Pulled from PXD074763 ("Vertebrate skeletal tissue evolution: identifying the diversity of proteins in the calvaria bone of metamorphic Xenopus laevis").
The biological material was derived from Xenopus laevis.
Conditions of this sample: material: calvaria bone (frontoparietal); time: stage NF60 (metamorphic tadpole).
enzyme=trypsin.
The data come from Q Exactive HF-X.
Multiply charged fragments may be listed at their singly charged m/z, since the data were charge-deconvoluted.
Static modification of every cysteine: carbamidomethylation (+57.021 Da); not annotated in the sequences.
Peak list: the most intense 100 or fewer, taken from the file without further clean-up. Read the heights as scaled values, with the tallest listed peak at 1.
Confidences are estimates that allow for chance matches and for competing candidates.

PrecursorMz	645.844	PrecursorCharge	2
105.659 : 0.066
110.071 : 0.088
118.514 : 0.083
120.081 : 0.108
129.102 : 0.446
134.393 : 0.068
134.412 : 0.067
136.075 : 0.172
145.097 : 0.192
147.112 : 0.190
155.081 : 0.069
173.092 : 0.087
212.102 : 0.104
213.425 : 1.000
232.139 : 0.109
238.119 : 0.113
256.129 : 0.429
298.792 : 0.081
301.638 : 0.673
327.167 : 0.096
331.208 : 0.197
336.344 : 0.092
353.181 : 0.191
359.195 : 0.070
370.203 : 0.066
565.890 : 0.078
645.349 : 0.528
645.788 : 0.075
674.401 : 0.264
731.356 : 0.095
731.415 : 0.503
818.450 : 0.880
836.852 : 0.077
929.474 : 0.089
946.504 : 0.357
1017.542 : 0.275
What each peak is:
232.139: y2 +GR
331.208: y3 +V
674.401: y6 +PFV
731.415: y7 +G
818.450: y8 +S
946.504: y9 +Q
1017.542: y10 +A
173.092: b2 +AT
929.474: y9-NH3
155.081: b2-H2O
256.129: b3-H2O
327.167: b4-H2O
145.097: a2
120.081: immonium F
What it could be:
  ATTAQSGPFVVGR, 99%
Mods: none
Formula: C56H91N17O18
Cleavages seen: 8 of 12
Source protein: Uncharacterized protein LOC108697054 (LOC108697054, A0A1L8FNW9)
Location: 52-64
Cleavage: one end was not made by the enzyme